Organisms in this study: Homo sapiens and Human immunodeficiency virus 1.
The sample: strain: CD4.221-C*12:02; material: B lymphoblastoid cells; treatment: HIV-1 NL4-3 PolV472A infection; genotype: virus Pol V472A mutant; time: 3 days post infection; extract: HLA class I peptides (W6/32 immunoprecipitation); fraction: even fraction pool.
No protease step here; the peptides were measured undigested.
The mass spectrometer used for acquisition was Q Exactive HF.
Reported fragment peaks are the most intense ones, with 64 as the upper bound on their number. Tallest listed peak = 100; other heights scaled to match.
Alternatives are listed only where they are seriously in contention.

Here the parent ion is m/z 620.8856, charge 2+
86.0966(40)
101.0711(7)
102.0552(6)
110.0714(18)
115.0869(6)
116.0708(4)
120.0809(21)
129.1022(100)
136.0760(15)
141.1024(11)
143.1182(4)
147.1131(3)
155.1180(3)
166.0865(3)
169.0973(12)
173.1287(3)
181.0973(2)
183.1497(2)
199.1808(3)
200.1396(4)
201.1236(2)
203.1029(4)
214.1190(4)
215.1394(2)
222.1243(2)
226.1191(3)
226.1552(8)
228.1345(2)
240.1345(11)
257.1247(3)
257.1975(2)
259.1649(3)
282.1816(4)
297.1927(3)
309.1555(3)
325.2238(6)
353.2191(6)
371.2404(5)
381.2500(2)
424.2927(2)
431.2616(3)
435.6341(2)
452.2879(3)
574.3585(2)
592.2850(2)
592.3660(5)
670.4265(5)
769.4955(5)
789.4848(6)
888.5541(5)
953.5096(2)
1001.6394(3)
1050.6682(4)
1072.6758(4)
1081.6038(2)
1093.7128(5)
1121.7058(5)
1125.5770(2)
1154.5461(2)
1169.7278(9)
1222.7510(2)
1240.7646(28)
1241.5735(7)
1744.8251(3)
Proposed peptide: APALVSKKLNVT
Confidence: 99%
Theoretical neutral mass: 1239.7551 Da | Precursor error: +1.3 ppm | Cleavages seen: 7 of 11 | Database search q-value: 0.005 | From protein: Alpha-enolase (ENO1, P06733) | Protein positions: 74-85 | Order not shown by the fragments: S6-K7, K8-V11
Peak identities: 574.3585 is y5 | 789.4848 is y7 | 888.5541 is y8 | 1001.6394 is y9 | 1072.6758 is y10 | 1169.7278 is y11 | 169.0973 is b2 | 240.1345 is b3 | 353.2191 is b4 | 452.2879 is b5 | 1121.7058 is b11 | 102.0552 is y1-H2O | 201.1236 is y2-H2O | 222.1243 is b3-H2O | 141.1024 is a2 | 325.2238 is a4 | 424.2927 is a5 | 1093.7128 is a11 | 1240.7646 is parent | 282.1816 is internal-PAL | 381.2500 is internal-PALV | 86.0966 is L/I immonium